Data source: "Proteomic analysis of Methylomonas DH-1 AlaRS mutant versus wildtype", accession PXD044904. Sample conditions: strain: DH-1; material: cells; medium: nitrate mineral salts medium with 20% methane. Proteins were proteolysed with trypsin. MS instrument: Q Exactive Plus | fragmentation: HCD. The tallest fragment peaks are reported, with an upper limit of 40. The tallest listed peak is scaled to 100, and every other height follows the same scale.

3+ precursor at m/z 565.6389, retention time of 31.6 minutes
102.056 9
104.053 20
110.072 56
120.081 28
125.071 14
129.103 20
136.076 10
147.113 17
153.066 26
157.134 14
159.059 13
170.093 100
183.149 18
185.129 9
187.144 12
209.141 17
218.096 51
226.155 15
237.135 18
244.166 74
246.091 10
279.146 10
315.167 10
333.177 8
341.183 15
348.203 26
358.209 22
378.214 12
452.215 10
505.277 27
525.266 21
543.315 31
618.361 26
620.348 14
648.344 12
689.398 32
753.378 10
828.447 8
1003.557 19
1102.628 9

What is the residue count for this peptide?
Its length is 15 residues.

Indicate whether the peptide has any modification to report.
No, nothing to report.

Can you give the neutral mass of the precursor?
Evaluating 3 × (m/z − 1.00728) gives 1693.895 Da.

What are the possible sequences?
1. NMPIHVSNIAIFNPK | confident, 99%

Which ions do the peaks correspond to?
imm. M 104.053
imm. H 110.072
imm. F 120.081
y1-H2O 129.103
y1 147.113
internal IA-CO 157.134
internal IA 185.129
internal HV-CO 209.141
a2 218.096
y2-H2O 226.155
internal HV 237.135
y2 244.166
b2 246.091
internal SNI 315.167
y3-NH3 341.183
internal PIH 348.203
y3 358.209
y4 505.277
y5 618.361
y11++ 620.348
internal PIHVSN 648.344
y6 689.398
y9 1003.557
y10 1102.628

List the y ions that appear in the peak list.
y1, y2, y3, y4, y5, y6, y9, y10 and y11.

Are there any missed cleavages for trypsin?
No site was missed.

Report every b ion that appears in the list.
b2.

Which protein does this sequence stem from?
Large ribosomal subunit protein uL24 (rplX, A0A177N3F6, Methylomonas koyamae), residues 61 to 75.